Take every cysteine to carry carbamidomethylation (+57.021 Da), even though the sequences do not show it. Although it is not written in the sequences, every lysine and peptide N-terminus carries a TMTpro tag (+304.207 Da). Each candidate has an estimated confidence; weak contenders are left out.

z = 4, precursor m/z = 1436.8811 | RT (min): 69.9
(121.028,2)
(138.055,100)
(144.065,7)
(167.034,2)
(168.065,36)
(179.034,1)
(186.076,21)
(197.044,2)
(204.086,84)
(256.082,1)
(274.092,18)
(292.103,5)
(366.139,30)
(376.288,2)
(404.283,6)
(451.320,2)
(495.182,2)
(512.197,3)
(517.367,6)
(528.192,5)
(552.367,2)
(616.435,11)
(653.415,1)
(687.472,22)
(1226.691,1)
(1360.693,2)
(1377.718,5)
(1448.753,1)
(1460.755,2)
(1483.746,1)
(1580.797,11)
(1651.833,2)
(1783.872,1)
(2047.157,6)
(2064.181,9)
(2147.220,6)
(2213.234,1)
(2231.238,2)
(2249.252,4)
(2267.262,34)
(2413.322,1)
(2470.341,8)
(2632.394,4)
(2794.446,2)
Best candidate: VLVAPPSEEANTTK plus an N-glycan near 3680 Da; its composition is open
Match confidence: high, 90%
Precursor neutral mass: 5743.495 Da
Peaks accounted for:
451.320: y1
552.367: y2
653.415: y3
1377.718: y10
1448.753: y11
404.283: b1
517.367: b2
616.435: b3
687.472: b4
1226.691: b9
1360.693: y10-NH3
376.288: a1
138.055: HexNAc fragment oxonium
144.065: HexNAc fragment oxonium
168.065: HexNAc-2H2O oxonium
186.076: HexNAc-H2O oxonium
204.086: HexNAc oxonium
274.092: NeuAc-H2O oxonium
292.103: NeuAc oxonium
366.139: HexHexNAc oxonium
512.197: HexHexNAcFuc oxonium
528.192: Hex2HexNAc oxonium
2064.181: Y0
2267.262: Y1
2413.322: Y1+Fuc
2470.341: Y2
2632.394: Y3
2794.446: Y4

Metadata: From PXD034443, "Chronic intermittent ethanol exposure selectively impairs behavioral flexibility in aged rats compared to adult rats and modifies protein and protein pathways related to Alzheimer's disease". Derived from Rattus norvegicus. Conditions of this sample: material: hippocampus; time: aged (70 weeks old at start); tmt mix: ethanol gavage and water gavage rats; fraction: 22. The digest was prepared with trypsin. Data acquired on Q Exactive HF.